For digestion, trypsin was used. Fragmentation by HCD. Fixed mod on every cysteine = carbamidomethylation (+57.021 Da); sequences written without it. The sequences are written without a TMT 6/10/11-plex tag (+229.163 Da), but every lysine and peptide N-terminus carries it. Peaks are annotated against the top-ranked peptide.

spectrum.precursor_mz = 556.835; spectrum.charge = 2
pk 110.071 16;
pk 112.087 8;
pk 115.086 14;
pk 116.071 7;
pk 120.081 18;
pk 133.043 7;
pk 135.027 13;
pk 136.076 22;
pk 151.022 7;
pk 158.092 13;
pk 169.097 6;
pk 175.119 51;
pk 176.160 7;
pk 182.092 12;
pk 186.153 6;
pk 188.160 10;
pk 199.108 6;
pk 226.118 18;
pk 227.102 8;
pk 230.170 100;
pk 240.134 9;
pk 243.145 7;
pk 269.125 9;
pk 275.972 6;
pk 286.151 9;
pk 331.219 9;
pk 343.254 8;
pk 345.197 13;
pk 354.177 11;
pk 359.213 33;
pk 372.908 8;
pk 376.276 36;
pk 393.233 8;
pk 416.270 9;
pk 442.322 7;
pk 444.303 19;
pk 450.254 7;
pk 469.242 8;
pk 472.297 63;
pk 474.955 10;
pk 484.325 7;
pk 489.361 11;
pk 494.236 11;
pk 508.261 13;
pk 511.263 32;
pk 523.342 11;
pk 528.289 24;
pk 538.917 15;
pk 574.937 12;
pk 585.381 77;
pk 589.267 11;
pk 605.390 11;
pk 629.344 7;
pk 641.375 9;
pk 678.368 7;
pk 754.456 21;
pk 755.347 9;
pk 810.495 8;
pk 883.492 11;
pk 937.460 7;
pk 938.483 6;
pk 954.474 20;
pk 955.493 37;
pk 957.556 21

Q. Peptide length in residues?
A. Length: 7 residues.

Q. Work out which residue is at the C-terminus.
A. That is arginine (R).

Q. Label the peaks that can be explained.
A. 230.17 is tag ion, 585.38 is b3+, 472.30 is b2+, 175.12 is y1+, 359.21 is b1+, 511.26 is y4-NH3+, 528.29 is y4+, 754.46 is y6+, 444.30 is a2+, 158.09 is y1-NH3+, 354.18 is internal-PQQ, 641.38 is y5+, 331.22 is a1+, 286.15 is y2-NH3+, 112.09 is R-NH3 immonium, 810.50 is b5+

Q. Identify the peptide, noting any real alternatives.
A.
1) ELIPQQR, probability 98%

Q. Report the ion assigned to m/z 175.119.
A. The peak at m/z 175.119 belongs to y1+, i.e. the last residue (R), charge 1+.